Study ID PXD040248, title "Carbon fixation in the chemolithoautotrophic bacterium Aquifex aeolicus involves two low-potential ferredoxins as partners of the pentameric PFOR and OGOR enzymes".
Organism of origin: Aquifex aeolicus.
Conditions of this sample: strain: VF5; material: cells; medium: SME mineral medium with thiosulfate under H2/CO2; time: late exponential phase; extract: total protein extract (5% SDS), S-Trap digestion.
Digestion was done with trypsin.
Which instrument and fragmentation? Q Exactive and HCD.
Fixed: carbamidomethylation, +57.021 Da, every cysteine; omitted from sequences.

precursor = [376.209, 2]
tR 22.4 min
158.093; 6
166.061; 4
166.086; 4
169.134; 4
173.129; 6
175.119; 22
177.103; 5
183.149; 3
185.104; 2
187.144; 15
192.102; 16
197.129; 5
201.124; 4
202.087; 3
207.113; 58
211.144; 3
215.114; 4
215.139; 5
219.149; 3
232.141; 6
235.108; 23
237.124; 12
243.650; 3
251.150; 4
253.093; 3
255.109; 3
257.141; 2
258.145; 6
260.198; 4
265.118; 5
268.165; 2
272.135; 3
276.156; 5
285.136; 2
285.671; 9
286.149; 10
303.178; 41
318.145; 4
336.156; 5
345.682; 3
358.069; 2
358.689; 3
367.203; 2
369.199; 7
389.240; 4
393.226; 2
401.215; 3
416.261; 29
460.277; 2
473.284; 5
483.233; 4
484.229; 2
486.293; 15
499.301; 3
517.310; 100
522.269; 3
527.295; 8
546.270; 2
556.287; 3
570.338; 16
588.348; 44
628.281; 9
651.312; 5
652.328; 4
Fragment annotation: y1-17 at 158.09, y1 at 175.12, int(TI-28) at 187.14, int(TI-18) at 197.13, a2 at 207.11, y2-17 at 215.11, int(TI) at 215.14, y2 at 232.14, b2 at 235.11, y6-18^2+ at 285.67, y3-17 at 286.15, y3 at 303.18, b3-18 at 318.15, b3 at 336.16, parent-18^2+ at 367.20, y4 at 416.26, y5-18 at 499.30, y5 at 517.31, y6-18 at 570.34, y6 at 588.35
What it could be:
* YATIAGR - near certain, 99%
Share of listed intensity explained: 67%
Neutral mass: 750.403 Da
Order not fixed by the main ion series: none